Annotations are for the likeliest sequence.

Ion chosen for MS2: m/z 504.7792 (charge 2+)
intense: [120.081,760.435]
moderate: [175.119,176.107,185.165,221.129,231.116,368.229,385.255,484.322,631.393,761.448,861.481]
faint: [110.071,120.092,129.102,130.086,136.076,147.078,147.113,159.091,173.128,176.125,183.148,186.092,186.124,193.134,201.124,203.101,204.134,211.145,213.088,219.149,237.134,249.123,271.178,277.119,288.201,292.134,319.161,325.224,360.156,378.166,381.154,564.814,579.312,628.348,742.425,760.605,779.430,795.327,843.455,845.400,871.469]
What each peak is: 120.081 (imm(F)); 175.119 (y1); 183.148 (int. PL-CO); 211.145 (int. PL); 221.129 (a2); 231.116 (b2-H2O); 249.123 (b2); 271.178 (y2-NH3); 277.119 (int. EF); 288.201 (y2); 360.156 (b3-H2O); 368.229 (y3-NH3); 378.166 (b3); 385.255 (y3); 484.322 (y4); 631.393 (y5); 742.425 (y6-H2O); 760.435 (y6); 861.481 (y7)
Leading candidate: FTEFVPLR
Confidence: 0.99
Modified residues: none
Calculated monoisotopic mass: 1007.5440 Da
Precursor error: -0.2 ppm
Matched intensity: 67%
Cleavages seen: 7 of 7
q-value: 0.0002
Protein match: V-type proton ATPase catalytic subunit A (ATP6V1A, P38606)
Protein positions: 469-476
Neutral mass: 1007.544 Da
Peptide ends: one end was not made by the enzyme
Order not fixed by the main ion series: none

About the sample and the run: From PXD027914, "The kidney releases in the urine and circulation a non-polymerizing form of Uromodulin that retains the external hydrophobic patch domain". Sampled organism(s): Homo sapiens. Conditions of this sample: material: urine; method: Orbitrap Exploris 480, FAIMS 3 compensation voltages, 180 min gradient. Proteins were proteolysed with trypsin. For these spectra the fragmentation method was HCD.